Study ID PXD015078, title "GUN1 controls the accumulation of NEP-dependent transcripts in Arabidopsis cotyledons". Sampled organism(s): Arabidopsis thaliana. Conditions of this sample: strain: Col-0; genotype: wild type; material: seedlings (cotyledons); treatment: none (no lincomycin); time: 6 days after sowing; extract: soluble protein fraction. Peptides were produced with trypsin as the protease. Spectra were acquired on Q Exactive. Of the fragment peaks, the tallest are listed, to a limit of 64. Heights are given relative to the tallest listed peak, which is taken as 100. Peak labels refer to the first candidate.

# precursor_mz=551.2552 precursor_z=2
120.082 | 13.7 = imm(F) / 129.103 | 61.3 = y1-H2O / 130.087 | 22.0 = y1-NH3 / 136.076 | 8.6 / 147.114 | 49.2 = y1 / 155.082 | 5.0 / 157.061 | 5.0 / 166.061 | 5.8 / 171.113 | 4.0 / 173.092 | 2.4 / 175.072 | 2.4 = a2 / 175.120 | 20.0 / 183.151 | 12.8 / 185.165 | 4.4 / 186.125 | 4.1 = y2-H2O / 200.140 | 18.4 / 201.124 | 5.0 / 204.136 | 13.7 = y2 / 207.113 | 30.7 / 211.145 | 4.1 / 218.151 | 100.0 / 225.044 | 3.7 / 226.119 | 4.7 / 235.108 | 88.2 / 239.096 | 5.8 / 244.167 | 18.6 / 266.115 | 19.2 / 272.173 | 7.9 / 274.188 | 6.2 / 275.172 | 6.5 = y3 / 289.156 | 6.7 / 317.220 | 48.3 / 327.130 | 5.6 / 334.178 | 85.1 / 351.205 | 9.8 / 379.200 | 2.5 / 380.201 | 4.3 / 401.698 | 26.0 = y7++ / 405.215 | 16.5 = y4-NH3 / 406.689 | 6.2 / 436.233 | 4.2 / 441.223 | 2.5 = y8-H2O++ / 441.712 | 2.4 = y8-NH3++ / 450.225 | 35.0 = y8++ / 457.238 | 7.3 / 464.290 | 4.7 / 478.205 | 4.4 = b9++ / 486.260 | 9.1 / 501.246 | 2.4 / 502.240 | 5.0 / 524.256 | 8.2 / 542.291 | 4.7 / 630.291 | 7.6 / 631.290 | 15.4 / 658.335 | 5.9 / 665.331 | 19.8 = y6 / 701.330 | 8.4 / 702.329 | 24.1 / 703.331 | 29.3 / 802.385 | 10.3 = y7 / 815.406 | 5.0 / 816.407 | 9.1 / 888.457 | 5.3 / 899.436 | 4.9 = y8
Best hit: SDPHNEFAGK
Conf.: 99%
Modifications: none
Backbone bonds with an ion: 6 of 9